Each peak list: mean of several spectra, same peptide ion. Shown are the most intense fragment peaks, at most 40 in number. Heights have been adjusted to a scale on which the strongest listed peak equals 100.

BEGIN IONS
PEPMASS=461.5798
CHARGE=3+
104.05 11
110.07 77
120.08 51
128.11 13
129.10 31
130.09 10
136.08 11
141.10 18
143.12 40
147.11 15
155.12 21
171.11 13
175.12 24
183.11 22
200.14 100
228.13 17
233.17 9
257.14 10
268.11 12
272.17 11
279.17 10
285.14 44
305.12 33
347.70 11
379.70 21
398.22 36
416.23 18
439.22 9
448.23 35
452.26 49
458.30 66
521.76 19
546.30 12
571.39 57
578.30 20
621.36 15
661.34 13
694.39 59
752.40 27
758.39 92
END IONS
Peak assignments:
y1 175.12
y2 272.17
y5 661.34
y6 758.39
y6²⁺ 379.70
y7²⁺ 448.23
y8²⁺ 521.76
y9²⁺ 578.30
b2 228.13
y6-CH4SO 694.39
y6-CH4SO²⁺ 347.70
y7-CH4SO²⁺ 416.23
y7-H2O²⁺ 439.22
y9-CH4SO²⁺ 546.30
a2 200.14
int FH-CO 257.14
int FH 285.14
int IFH 398.22
imm M 104.05
imm H 110.07
imm F 120.08
Best hit: NIIFHPEM(ox)LPR (almost certain, 99%)
Share of listed intensity explained: 59%; Bond coverage: 7 of 10; Source protein: L-serine dehydratase TdcG (tdcG, P42630)

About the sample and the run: Species: Escherichia coli. Dissociation method: HCD.